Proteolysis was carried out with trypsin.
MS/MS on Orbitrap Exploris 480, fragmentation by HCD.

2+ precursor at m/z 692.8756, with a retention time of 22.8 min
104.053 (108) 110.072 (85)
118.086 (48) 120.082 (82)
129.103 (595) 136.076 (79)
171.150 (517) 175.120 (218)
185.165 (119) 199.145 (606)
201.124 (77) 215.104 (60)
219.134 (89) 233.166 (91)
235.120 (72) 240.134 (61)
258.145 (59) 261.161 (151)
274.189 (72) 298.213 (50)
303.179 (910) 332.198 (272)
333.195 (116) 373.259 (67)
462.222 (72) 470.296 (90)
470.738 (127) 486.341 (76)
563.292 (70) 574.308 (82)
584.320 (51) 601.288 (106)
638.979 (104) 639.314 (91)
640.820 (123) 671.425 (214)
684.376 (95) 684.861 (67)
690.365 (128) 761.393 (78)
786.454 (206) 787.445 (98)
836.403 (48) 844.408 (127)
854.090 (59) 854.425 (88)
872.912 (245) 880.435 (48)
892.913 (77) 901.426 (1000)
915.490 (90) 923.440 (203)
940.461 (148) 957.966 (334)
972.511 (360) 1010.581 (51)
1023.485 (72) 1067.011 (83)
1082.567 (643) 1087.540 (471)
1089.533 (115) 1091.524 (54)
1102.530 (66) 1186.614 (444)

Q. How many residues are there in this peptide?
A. The peptide has 13 residues.

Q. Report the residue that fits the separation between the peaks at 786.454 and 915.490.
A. Taking the difference yields 129.036, in agreement with glutamate (E), residue mass 129.043.

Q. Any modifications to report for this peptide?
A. Nope.

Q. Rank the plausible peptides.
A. {"VVVDGEDGQIVVR": "99%"}

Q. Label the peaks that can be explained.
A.
175.120,y1
274.189,y2
373.259,y3
486.341,y4
671.425,y6
786.454,y7
915.490,y8
972.511,y9
1087.540,y10
1186.614,y11
199.145,b2
298.213,b3
171.150,a2
684.376,p-17^2+

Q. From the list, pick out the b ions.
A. b2 and b3.

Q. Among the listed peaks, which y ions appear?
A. y1, y2, y3, y4, y6, y7, y8, y9, y10 and y11.

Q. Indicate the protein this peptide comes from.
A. ATP-dependent Clp protease ATP-binding subunit ClpC (SAMN02745219_02750, A0A1M6JZ95, Desulfofundulus thermosubterraneus), residues 798 to 810.